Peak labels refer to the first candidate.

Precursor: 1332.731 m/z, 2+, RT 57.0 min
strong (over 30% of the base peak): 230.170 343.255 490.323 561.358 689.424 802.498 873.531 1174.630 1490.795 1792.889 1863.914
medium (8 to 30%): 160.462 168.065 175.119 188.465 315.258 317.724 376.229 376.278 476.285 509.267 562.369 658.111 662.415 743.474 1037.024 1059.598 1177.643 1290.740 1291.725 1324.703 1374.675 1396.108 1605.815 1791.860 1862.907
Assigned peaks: 175.119 -> y1 | 743.474 -> y6 | 1177.643 -> y10 | 1290.740 -> y11 | 1490.795 -> y13 | 343.255 -> b1 | 490.323 -> b2 | 561.358 -> b3 | 689.424 -> b4 | 802.498 -> b5 | 873.531 -> b6 | 1059.598 -> b8 | 1174.630 -> b9 | 315.258 -> a1 | 230.170 -> tag ion
Leading candidate: (tmt)-LFAQLAGEDAEISAFELQTILR
How sure: firm
Calculated mass: 2663.4373 Da; Backbone bonds with an ion: 12 of 21; Protein: Calpain-2 catalytic subunit (CAPN2, P17655); Protein positions: 537-558; Neutral mass: 2663.447 Da

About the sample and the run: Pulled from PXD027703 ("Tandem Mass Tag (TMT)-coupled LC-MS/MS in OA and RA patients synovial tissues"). Organism(s): Homo sapiens. Conditions of this sample: run type: fraction series; material: synovial tissue; mixed groups: rheumatoid arthritis pools and osteoarthritis pools; extract: high pH reversed-phase peptide fraction. The enzyme used for digestion was trypsin. Data were collected with HCD fragmentation on Q Exactive.